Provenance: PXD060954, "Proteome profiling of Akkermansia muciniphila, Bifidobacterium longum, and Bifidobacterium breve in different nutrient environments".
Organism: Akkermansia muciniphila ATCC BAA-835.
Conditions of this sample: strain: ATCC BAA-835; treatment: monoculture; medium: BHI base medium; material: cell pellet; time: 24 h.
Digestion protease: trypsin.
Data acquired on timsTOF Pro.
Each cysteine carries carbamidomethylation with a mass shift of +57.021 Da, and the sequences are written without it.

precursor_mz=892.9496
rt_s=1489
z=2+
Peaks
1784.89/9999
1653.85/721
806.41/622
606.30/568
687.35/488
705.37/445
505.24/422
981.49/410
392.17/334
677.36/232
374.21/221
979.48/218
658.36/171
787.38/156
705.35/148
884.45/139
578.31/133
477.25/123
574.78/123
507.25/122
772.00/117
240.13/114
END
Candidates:
1. MPYLTVTPLFSVCEK	0.90
Modified residues: only the fixed ones
Formula: C82H129N17O23S2
Theoretical neutral mass: 1783.8889 Da
Precursor mass error: -2.4 ppm
Cleavages seen: 6 of 14
Protein match: Anaerobic ribonucleoside-triphosphate reductase (Amuc_0862, B2UQG0)
Location: 659-673
Measured neutral mass: 1783.885 Da
Annotated peaks: p (1784.89), y14 (1653.85), b7 (806.41), b5 (606.30), b6-H2O (687.35), b6 (705.37), b4 (505.24), b3 (392.17), a6 (677.36), y8 (979.48), p-NH3++ (884.45)